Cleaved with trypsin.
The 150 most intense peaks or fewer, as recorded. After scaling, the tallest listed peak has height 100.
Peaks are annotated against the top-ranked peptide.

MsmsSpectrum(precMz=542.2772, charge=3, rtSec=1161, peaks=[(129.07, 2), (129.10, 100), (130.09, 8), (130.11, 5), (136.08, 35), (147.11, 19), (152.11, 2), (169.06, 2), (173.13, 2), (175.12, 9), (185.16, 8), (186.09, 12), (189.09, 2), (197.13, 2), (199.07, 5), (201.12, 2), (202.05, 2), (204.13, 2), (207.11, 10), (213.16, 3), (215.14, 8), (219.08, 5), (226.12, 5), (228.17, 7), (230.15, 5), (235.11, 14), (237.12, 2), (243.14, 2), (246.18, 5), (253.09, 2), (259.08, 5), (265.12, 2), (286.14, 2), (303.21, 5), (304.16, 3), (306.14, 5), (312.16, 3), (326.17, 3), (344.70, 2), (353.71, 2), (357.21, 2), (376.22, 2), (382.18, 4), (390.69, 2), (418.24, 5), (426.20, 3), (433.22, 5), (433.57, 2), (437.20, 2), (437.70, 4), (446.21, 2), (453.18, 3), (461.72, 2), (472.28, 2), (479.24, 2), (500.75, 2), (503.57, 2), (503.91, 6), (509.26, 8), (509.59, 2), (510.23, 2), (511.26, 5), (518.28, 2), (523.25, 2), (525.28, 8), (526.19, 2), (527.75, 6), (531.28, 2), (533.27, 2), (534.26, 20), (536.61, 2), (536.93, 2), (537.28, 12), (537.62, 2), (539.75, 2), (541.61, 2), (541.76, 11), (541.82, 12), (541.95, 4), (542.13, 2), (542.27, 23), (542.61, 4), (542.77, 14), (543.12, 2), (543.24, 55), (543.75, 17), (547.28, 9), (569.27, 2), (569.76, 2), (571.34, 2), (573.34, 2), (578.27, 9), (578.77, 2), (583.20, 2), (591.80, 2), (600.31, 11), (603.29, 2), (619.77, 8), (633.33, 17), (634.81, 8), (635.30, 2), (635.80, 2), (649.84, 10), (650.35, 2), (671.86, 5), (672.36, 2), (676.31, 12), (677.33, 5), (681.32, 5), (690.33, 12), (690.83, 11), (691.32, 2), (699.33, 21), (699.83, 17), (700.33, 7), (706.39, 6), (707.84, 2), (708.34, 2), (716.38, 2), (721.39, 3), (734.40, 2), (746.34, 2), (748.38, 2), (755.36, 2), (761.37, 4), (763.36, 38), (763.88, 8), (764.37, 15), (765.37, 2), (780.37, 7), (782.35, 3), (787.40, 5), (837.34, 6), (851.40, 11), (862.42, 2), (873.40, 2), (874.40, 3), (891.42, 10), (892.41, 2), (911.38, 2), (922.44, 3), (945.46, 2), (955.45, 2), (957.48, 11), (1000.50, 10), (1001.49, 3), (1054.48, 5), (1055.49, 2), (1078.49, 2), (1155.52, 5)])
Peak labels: 147.11 y1; 303.21 y2; 152.11 y2^2+; 418.24 y3; 547.28 y4; 763.36 y6; 382.18 y6^2+; 891.42 y7; 446.21 y7^2+; 1054.48 y8; 527.75 y8^2+; 1155.52 y9; 578.27 y9^2+; 634.81 y10^2+; 699.33 y11^2+; 509.26 y12^3+; 228.17 b2; 357.21 b3; 571.34 b5; 734.40 b6; 129.10 y1-H2O; 130.09 y1-NH3; 873.40 y7-H2O; 874.40 y7-NH3; 437.20 y7-H2O^2+; 437.70 y7-NH3^2+; 569.76 y9-NH3^2+; 690.33 y11-H2O^2+; 536.61 precursor-NH3^3+; 542.27 precursor^3+; 472.28 KELT internal; 136.08 immonium Y; 130.11 y1-H2O 13C; 509.59 y12^3+ 13C; 542.61 precursor^3+ 13C; 578.77 y9^2+ 13C; 690.83 y11-H2O^2+ 13C; 691.32 y11-H2O^2+ 13C2; 699.83 y11^2+ 13C; 700.33 y11^2+ 13C2; 764.37 y6 13C
Leading candidate: VKELTYQSEEDRK (99%)
Monoisotopic mass: 1623.8104 Da | Mass error: -0.4 ppm | Intensity explained: 44% | Observed mass: 1623.810 Da